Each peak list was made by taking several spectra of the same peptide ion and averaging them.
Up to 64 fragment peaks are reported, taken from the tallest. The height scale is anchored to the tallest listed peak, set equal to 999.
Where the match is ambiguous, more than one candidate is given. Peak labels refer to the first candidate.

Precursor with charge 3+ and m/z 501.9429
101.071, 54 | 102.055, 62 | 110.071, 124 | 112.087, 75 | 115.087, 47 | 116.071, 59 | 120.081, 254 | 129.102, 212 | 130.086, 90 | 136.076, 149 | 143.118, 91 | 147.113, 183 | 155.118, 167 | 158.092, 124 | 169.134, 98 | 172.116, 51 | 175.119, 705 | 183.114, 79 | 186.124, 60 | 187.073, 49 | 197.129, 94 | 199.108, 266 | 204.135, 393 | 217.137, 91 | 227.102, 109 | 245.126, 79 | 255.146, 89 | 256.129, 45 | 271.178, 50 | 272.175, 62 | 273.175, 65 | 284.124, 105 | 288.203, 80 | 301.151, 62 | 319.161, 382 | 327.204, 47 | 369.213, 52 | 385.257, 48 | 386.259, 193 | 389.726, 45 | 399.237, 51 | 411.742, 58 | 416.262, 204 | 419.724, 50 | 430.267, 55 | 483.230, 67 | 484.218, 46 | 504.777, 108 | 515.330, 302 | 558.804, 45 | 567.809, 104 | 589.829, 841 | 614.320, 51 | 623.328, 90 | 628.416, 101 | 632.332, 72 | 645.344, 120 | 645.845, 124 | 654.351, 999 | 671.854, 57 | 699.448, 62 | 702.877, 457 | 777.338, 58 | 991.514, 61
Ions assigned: y1 +R = 175.119 | y2 +I = 288.203 | y3 +Q = 416.262 | y4 +V = 515.330 | y5 +I = 628.416 | y6 +A = 699.448 | y9^2 +GE(na)T = 504.777 | y11^2 +GI = 589.829 | y12^2 +E = 654.351 | y13^2 +P = 702.877 | b2 +VP = 197.129 | y1-NH3 = 158.092 | y2-NH3 = 271.178 | y3-NH3 = 399.237 | y9-NH3 = 991.514 | y12-H2O^2 = 645.344 | a2 = 169.134 | internal EG = 187.073 | internal PE-CO = 199.108 | internal PE = 227.102 | internal PEG = 284.124 | Imm-Q = 101.071 | Imm-E = 102.055 | Imm-R-NH3 = 112.087 | y12-H2O^2 13C = 645.845
Candidate peptides:
- VPEGIGETAIVQIR with a sodium ion in place of a proton (+21.982 Da); the site is not settled (very high)
Protein: Aminomethyltransferase (gcvT, P27248)
Species: Escherichia coli

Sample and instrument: The sample derives from Escherichia coli. Frag. method: HCD.